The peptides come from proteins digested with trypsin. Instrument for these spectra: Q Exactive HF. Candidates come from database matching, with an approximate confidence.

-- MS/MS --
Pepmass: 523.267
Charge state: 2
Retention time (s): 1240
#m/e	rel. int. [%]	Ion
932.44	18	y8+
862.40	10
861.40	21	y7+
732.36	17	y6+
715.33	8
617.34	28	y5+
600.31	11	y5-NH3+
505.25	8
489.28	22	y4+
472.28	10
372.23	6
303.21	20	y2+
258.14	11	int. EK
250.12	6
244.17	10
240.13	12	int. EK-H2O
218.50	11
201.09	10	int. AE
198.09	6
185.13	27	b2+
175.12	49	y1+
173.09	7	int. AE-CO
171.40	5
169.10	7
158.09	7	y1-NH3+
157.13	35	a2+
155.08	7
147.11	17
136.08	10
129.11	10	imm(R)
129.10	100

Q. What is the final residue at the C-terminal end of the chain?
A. R (arginine).

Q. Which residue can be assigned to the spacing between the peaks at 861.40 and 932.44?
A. The gap comes to 71.04. The residue that fits is alanine (A), residue mass 71.04.

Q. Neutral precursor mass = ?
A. 1044.519 Da, obtained as 2 × (m/z − 1.00728).

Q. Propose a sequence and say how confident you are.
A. LAEDQGEKR
Confidence: almost certain, 99%

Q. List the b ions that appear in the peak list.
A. b2.

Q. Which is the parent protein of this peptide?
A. GYF domain-containing protein (CNMCM8927_009487, A0AAN5YLG3, Aspergillus lentulus), residues 399 to 407; number of other genes with the same peptide: 3.

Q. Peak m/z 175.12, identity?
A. Peak at m/z 175.12, assigned y1+: the last residue (R), charge 1+.

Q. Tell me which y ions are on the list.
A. y1, y2, y4, y5, y6, y7 and y8.